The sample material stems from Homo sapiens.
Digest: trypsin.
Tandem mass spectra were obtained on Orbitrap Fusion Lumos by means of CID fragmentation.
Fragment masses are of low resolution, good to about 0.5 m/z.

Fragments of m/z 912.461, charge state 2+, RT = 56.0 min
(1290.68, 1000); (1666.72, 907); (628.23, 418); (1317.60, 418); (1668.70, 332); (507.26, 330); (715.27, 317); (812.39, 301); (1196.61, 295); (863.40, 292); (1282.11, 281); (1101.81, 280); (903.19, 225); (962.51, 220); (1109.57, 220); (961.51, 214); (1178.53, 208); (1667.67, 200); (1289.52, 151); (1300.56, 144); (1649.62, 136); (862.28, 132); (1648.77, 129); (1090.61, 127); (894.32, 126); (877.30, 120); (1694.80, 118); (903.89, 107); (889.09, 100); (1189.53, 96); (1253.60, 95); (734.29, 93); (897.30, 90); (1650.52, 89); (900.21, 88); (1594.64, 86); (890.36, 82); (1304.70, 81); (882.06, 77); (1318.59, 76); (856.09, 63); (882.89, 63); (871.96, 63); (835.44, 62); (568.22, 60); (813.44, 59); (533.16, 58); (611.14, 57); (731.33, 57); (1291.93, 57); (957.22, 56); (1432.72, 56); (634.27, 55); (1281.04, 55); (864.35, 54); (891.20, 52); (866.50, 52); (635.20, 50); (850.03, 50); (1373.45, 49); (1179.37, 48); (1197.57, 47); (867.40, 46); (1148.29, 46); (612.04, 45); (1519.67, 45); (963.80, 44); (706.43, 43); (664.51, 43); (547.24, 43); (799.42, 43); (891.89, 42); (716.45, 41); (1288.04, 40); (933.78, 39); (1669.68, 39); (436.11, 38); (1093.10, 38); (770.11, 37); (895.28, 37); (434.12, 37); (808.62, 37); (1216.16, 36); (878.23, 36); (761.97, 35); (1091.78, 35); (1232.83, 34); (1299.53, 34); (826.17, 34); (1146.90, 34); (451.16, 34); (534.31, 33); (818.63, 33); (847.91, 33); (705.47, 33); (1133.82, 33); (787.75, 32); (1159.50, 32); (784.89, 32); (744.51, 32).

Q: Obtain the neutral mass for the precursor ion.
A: Result 1822.907 Da; calc: (m/z − 1.00728) × 2.

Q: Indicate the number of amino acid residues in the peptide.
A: Peptide length = 14 residues.

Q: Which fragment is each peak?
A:
| m/z | ion |
|---|---|
| 434.12 | y4 |
| 507.26 | b2 |
| 628.23 | y6 |
| 706.43 | a4 |
| 715.27 | y7 |
| 734.29 | b4 |
| 835.44 | a5 |
| 862.28 | y8 |
| 863.40 | b5 |
| 864.35 | b5 M+1 |
| 903.19 | prec-H2O++ |
| 961.51 | y9 |
| 962.51 | b6 |
| 1090.61 | y10 |
| 1091.78 | y10 M+1 |
| 1109.57 | b7 |
| 1178.53 | b8-H2O |
| 1179.37 | b8-H2O M+1 |
| 1189.53 | y11 |
| 1196.61 | b8 |
| 1197.57 | b8 M+1 |
| 1299.53 | y12-H2O |
| 1300.56 | y12-NH3 |
| 1317.60 | y12 |
| 1318.59 | y12 M+1 |
| 1432.72 | y13 |

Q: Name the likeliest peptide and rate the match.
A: [TMTpro]-SDQVEVFSPPGSDR (very high, 99%)

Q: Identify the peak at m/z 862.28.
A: Peak at m/z 862.28, assigned y8: the last 8 residues (FSPPGSDR), charge 1+.